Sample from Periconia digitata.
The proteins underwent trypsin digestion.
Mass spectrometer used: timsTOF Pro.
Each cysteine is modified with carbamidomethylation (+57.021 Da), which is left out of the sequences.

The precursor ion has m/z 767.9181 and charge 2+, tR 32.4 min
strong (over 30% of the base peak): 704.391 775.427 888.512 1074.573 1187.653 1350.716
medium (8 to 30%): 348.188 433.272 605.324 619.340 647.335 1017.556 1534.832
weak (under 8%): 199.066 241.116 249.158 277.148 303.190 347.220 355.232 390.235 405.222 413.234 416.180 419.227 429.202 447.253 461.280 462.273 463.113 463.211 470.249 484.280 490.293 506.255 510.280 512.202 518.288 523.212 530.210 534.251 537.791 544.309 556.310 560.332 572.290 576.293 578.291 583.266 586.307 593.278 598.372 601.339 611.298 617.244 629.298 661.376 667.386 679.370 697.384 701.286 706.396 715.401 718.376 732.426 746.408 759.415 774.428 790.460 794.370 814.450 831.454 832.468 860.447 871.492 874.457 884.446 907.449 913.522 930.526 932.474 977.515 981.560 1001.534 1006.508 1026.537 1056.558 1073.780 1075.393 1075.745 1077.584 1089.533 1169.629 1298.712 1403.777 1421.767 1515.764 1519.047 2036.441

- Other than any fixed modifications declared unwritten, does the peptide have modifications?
  No modification to report.

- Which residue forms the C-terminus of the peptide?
  The residue is lysine (K).

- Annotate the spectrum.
  605.324 -> y6, 704.391 -> y7 +V, 775.427 -> y8 +A, 888.512 -> y9 +L, 1017.556 -> y10 +E, 1074.573 -> y11 +G, 537.791 -> y11²⁺, 1187.653 -> y12 +L, 1350.716 -> y13 +Y, 1421.767 -> y14 +A, 348.188 -> b3 +LAY, 461.280 -> b4 +L, 518.288 -> b5 +G, 647.335 -> b6 +E, 831.454 -> b8 +LA, 930.526 -> b9 +V, 871.492 -> y9-NH3, 1056.558 -> y11-H2O, 619.340 -> a6, 759.415 -> precursor-NH3²⁺, 1534.832 -> precursor

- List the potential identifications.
  LAYLGELAVNGSSIK
Assignment confidence: 0.99

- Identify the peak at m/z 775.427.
  The peak at m/z 775.427 is the ion y8, which here means the last 8 residues (AVNGSSIK), charge 1+.